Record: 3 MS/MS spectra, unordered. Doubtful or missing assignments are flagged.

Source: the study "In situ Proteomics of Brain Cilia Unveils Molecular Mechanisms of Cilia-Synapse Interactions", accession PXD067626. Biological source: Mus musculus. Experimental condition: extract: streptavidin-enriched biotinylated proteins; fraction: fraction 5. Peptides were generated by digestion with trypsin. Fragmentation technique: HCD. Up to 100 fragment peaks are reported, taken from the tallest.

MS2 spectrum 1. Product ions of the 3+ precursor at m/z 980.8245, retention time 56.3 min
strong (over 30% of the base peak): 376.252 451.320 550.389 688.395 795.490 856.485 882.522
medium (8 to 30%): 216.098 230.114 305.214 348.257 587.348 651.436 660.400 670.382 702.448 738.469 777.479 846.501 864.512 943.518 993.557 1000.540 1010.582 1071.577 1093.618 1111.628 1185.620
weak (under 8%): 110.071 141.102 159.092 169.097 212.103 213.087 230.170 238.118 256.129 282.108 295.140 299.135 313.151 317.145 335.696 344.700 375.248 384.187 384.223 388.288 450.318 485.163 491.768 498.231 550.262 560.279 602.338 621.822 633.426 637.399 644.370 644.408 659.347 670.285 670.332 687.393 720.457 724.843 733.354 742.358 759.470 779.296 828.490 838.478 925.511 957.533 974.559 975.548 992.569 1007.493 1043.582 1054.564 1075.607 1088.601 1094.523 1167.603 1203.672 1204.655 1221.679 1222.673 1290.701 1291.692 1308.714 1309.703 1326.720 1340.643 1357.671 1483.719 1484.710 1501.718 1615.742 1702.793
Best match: unidentified

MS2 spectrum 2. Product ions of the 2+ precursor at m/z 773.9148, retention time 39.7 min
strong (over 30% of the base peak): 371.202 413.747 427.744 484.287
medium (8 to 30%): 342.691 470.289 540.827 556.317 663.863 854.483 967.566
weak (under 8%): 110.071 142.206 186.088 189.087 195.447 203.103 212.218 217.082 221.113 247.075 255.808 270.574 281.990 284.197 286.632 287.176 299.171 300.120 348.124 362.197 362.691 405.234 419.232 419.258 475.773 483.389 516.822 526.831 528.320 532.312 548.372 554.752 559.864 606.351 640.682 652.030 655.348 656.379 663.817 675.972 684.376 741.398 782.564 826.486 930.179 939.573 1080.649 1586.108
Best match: [TMTpro]-NHQGLLLMDTT (99%)
Chemical formula: C60[13C]7H112N16[15N]2O21S
Theoretical neutral mass: 1545.8146 Da
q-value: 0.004
Peptide ends: one end was not made by the enzyme
Fragment annotation: 221.11 (y2), 419.26 (b1), 556.32 (b2), 684.38 (b3), 741.40 (b4), 854.48 (b5), 427.74 (b5²⁺), 967.57 (b6), 484.29 (b6²⁺), 1080.65 (b7), 540.83 (b7²⁺), 606.35 (b8²⁺), 663.86 (b9²⁺), 203.10 (y2-H2O), 419.23 (b5-NH3²⁺), 475.77 (b6-NH3²⁺), 532.31 (b7-NH3²⁺), 655.35 (b9-NH3²⁺), 528.32 (a2), 656.38 (a3), 826.49 (a5), 939.57 (a6), 186.09 (int QG), 189.09 (int DT-CO), 217.08 (int DT), 247.08 (int MD), 284.20 (int GLL), 299.17 (int QGL), 348.12 (int MDT), 110.07 (Imm-H)

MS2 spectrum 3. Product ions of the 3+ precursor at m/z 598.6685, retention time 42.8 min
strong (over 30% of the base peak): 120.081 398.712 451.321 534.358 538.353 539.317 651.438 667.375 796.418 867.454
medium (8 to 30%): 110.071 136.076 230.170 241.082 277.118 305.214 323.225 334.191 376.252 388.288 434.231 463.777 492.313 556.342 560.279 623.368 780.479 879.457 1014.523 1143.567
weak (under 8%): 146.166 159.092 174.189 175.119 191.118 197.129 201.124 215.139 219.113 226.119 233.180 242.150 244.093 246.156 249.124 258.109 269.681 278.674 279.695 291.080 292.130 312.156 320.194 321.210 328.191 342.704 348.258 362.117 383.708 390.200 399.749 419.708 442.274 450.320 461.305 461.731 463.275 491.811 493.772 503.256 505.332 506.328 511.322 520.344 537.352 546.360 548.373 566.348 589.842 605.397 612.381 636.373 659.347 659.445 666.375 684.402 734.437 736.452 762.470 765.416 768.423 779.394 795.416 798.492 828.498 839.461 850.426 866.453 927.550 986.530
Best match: [TMTpro]-AYQEAFEISK[TMTpro] (99%)
Chemical formula: C70[13C]14H130N14[15N]4O24
Theoretical neutral mass: 1792.9856 Da
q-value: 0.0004
Peptide ends: one end was not made by the enzyme
Fragment annotation: 451.32 (y1), 538.35 (y2), 269.68 (y2²⁺), 651.44 (y3), 780.48 (y4), 927.55 (y5), 376.25 (b1), 539.32 (b2), 667.38 (b3), 796.42 (b4), 867.45 (b5), 1014.52 (b6), 1143.57 (b7), 520.34 (y2-H2O), 762.47 (y4-H2O), 779.39 (b4-NH3), 850.43 (b5-NH3), 348.26 (a1), 511.32 (a2), 768.42 (a4), 839.46 (a5), 986.53 (a6), 191.12 (int AF-CO), 201.12 (int IS), 219.11 (int AF), 249.12 (int FE-CO), 258.11 (int QE), 277.12 (int FE), 292.13 (int YQ), 390.20 (int FEI), 120.08 (Imm-F), 136.08 (Imm-Y), 305.21 (whole tag)